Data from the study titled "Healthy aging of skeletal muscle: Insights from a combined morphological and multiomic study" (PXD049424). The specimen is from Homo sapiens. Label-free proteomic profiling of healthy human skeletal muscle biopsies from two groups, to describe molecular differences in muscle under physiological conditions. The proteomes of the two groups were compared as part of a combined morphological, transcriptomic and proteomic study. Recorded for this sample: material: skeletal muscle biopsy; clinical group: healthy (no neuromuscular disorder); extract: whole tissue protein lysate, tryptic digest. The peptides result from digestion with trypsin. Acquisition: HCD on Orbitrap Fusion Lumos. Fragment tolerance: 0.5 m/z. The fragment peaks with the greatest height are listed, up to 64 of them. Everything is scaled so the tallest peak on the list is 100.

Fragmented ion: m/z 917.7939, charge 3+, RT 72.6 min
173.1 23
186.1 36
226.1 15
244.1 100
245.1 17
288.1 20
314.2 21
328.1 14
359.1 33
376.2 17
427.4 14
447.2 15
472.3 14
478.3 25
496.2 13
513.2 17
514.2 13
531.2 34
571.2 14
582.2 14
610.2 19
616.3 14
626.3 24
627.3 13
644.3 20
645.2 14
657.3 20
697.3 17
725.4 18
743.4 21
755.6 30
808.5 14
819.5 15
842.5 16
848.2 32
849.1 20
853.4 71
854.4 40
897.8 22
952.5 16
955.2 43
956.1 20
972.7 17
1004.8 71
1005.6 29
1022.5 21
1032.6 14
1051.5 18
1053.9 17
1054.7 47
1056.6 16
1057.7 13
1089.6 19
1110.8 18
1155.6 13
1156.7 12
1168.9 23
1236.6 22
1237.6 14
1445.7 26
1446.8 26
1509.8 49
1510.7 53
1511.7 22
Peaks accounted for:
244.1	y2+
478.3	y4+
853.4	y7+
427.4	y7++
952.5	y8+
1051.5	y9+
1509.8	y13+
755.6	y13++
819.5	y14++
848.2	y15++
897.8	y16++
955.2	y17++
1004.8	y18++
1110.8	y20++
173.1	b2+
288.1	b3+
531.2	b5+
644.3	b6+
743.4	b7+
842.5	b8+
1056.6	b10+
226.1	y2-H2O+
513.2	b5-H2O+
626.3	b6-H2O+
725.4	b7-H2O+
616.3	a6+
627.3	b6-H2O+ iso1
854.4	y7+ iso1
1057.7	b10+ iso1
1510.7	y13+ iso1
ID: TADQDLVVDVGKPLTM(+15.99)VVPYDAYPK as its M+1 isotope, 60%